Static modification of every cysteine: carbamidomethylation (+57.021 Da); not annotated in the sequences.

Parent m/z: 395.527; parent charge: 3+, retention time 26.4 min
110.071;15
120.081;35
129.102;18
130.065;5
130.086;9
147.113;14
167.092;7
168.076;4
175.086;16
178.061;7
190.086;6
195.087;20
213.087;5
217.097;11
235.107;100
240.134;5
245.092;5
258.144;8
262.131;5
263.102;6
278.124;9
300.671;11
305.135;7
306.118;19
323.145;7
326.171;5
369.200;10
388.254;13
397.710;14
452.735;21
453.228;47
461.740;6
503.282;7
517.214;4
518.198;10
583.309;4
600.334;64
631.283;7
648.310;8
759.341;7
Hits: {"DFQGHPDLQK": "99%"}
Modifications: none
Formula: C52H77N15O17
Intensity explained: 78%
Cleavages seen: 7 of 9
Measured neutral mass: 1183.559 Da
Order not shown by the fragments: D1-F2, L8-Q9
Ion assignments: 147.113: y1, 388.254: y3, 503.282: y4, 600.334: y5, 300.671: y5++, 369.200: y6++, 397.710: y7++, 461.740: y8++, 263.102: b2, 129.102: y1-H2O, 130.086: y1-NH3, 258.144: y2-NH3, 583.309: y5-NH3, 452.735: y8-H2O++, 453.228: y8-NH3++, 245.092: b2-H2O, 235.107: a2, 167.092: int. GH-CO, 195.087: int. GH, 213.087: int. PD, 323.145: int. QGH, 326.171: int. PDL, 110.071: imm(H), 120.081: imm(F)

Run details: The sample originates from Homo sapiens. Proteolysis was carried out with trypsin. The spectra were recorded with HCD fragmentation.